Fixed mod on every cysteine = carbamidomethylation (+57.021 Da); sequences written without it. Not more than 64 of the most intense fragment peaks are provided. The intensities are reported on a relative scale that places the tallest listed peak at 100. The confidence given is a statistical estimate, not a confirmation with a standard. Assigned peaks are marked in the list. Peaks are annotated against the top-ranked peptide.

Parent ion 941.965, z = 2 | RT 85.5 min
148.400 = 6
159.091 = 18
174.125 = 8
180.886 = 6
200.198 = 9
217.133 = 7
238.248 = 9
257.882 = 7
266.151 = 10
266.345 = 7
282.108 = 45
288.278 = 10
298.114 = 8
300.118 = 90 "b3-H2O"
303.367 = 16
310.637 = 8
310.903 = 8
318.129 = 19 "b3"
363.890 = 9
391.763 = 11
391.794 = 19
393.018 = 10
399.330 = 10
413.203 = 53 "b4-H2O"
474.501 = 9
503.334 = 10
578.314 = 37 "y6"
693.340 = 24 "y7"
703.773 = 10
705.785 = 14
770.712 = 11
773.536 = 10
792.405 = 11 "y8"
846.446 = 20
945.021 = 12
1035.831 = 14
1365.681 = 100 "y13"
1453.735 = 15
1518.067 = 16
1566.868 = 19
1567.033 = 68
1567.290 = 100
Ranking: {"(+42.01)-SSTLSPFTDLVDSSSLGK": "highly likely, 90%"}
Molecular formula: C81H131N19O32
Calculated mass: 1881.9208 Da
Share of listed intensity explained: 37%
Backbone bonds with an ion: 5 of 17
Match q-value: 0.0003
Protein's organism: Schistosoma mansoni
Measured neutral mass: 1881.915 Da

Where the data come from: The sample analysed here came from Schistosoma mansoni. Sample details: material: esophageal fragment of adult worm; time: adult, 45 days after mouse infection. The proteins were cleaved with trypsin. The measurements were made on Q Exactive HF.